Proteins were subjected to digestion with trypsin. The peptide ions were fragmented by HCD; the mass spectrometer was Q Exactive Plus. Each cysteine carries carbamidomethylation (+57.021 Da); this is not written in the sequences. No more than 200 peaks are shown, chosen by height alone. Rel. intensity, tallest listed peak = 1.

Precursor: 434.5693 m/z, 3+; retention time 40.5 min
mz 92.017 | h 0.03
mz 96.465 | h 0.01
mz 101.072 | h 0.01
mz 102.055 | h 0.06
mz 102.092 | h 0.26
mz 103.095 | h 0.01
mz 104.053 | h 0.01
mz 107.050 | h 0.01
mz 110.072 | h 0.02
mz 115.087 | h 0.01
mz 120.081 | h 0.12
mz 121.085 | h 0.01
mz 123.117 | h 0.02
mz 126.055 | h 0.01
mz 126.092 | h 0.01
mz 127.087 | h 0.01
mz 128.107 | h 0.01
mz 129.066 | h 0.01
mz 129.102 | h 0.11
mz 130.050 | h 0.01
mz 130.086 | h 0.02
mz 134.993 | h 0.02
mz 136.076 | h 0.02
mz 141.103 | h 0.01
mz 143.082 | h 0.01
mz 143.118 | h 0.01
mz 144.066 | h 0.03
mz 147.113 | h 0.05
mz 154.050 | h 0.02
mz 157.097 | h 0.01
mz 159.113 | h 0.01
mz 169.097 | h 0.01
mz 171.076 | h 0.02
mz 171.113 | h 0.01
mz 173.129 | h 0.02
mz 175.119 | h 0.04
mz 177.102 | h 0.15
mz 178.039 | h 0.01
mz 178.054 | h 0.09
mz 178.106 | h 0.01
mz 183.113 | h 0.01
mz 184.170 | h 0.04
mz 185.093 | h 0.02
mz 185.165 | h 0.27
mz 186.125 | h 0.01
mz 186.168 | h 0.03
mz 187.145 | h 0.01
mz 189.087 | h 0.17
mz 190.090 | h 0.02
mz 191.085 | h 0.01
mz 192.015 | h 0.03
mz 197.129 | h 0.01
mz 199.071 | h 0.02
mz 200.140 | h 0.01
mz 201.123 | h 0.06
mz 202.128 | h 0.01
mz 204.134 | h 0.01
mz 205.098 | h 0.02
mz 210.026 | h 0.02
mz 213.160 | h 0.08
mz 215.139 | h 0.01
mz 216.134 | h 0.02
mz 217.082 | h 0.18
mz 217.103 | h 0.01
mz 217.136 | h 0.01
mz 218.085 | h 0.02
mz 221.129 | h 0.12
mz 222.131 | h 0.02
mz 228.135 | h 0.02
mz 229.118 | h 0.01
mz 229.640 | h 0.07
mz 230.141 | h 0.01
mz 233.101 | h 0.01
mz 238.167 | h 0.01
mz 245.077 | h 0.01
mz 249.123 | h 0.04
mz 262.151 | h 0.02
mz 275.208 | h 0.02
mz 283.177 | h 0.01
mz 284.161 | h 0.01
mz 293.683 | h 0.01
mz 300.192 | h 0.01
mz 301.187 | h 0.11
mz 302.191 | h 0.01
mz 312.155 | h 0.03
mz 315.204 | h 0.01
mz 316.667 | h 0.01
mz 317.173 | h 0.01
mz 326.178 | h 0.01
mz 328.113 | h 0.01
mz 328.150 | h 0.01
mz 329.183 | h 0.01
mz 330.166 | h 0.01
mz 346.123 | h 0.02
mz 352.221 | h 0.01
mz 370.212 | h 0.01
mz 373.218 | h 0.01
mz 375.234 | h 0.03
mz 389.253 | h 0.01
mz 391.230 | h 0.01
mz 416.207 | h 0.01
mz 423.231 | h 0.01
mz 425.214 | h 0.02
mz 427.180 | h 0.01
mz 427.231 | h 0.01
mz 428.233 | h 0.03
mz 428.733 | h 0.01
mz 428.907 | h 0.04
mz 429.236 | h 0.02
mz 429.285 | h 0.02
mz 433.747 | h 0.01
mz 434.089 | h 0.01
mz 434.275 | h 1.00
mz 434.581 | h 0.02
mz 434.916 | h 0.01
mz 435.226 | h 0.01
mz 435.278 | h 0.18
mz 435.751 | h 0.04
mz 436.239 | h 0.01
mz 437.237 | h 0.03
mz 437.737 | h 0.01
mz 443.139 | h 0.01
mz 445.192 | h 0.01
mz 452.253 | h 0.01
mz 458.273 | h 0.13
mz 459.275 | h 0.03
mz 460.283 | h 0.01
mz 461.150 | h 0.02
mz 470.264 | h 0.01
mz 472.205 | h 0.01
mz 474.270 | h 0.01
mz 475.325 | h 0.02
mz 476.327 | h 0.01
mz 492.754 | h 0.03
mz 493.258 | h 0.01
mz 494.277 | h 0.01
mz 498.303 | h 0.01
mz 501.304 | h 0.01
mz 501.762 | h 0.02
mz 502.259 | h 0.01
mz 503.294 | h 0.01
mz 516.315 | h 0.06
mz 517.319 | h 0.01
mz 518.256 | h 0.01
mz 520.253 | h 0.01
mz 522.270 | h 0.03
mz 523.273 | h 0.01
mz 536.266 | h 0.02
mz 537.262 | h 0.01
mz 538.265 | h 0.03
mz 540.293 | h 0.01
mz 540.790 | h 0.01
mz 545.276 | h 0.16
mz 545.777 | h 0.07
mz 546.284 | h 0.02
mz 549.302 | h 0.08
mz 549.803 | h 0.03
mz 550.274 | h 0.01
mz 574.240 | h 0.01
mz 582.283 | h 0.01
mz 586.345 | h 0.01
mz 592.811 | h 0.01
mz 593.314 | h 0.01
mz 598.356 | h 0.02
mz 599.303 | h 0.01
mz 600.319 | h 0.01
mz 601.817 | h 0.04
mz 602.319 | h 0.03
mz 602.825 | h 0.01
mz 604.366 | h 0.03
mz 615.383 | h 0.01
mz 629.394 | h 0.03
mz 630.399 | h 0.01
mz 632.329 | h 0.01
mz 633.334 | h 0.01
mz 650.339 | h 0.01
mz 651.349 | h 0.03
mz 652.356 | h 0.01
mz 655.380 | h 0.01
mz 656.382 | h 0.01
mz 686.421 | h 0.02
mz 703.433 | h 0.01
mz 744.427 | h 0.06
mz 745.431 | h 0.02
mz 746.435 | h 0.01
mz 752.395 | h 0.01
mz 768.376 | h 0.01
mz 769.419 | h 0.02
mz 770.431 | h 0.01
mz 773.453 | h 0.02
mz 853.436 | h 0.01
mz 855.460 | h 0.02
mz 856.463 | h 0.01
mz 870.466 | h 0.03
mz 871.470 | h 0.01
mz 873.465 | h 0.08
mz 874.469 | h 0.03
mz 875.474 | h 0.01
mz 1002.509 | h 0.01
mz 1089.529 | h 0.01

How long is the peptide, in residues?
Number of residues: 12.

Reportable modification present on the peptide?
Nope.

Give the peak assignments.
147.113 -> y1 +K, 204.134 -> y2 +G, 301.187 -> y3 +P, 429.285 -> y4 +K, 516.315 -> y5 +S, 629.394 -> y6 +L, 315.204 -> y6++, 744.427 -> y7 +D, 873.465 -> y8 +E, 437.237 -> y8++, 1002.509 -> y9 +E, 501.762 -> y9++, 545.276 -> y10++ +S, 601.817 -> y11++ +L, 213.160 -> b2 +VL, 300.192 -> b3 +S, 129.102 -> y1-H2O, 130.086 -> y1-NH3, 186.125 -> y2-H2O, 283.177 -> y3-H2O, 284.161 -> y3-NH3, 498.303 -> y5-H2O, 855.460 -> y8-H2O, 428.233 -> y8-H2O++, 536.266 -> y10-H2O++, 592.811 -> y11-H2O++, 768.376 -> b7-H2O, 492.754 -> b9-NH3++, 185.165 -> a2, 651.349 -> parent++, 312.155 -> int. LSE-H2O, 328.113 -> int. SEE-H2O, 330.166 -> int. LSE, 346.123 -> int. SEE, 370.212 -> int. SKPG, 445.192 -> int. EDLS, 461.150 -> int. SEED, 102.055 -> immonium E, 186.168 -> a2 isotope, 302.191 -> y3 isotope, 428.733 -> y8-H2O++ isotope, 437.737 -> y8++ isotope, 493.258 -> b9-NH3++ isotope, 502.259 -> y9++ isotope, 517.319 -> y5 isotope, 545.777 -> y10++ isotope, 593.314 -> y11-H2O++ isotope, 602.319 -> y11++ isotope, 602.825 -> y11++ 2nd isotope, 630.399 -> y6 isotope, 745.431 -> y7 isotope, 746.435 -> y7 2nd isotope, 856.463 -> y8-H2O isotope, 874.469 -> y8 isotope, 875.474 -> y8 2nd isotope

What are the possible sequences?
1. VLSEEDLSKPGK - 99%

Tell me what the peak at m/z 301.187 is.
The peak at m/z 301.187 is the ion y3, which here means the last 3 residues (PGK), charge 1+.

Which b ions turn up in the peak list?
b2 and b3.

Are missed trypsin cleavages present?
None were missed.